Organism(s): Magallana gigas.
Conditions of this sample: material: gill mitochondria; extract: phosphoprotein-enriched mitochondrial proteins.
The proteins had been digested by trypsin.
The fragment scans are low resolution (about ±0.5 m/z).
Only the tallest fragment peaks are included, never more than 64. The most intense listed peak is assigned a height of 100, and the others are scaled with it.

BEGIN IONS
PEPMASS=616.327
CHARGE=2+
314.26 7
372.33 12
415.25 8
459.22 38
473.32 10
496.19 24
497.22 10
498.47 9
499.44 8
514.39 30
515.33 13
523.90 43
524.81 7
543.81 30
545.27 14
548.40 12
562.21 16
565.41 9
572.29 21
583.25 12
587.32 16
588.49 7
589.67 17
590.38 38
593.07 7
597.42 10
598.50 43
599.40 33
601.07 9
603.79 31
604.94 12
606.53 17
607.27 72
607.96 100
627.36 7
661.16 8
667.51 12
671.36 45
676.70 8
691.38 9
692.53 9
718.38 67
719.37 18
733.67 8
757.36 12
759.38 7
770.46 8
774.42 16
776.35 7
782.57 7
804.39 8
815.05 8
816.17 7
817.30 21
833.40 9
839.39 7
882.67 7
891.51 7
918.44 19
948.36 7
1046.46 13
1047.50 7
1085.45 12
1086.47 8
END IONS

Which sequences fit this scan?
1. GQQTVMNNIVK (99%)

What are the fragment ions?
415.25 is b4, 473.32 is y4, 496.19 is b5-H2O, 523.90 is y9++, 587.32 is y5, 588.49 is y5 iso1, 607.27 is p-H2O++, 627.36 is b6-H2O, 718.38 is y6, 719.37 is y6 iso1, 759.38 is b7, 817.30 is y7, 918.44 is y8, 1046.46 is y9, 1047.50 is y9 iso1, 1085.45 is b10, 1086.47 is b10 iso1

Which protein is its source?
HECT-type E3 ubiquitin transferase (A0A8W8LVG3), residues 2205 to 2215; it is shared, with other genes numbering 1.

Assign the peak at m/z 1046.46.
Ion: y9. m/z: 1046.46. Corresponds to the last 9 residues (QTVMNNIVK), charge 1+.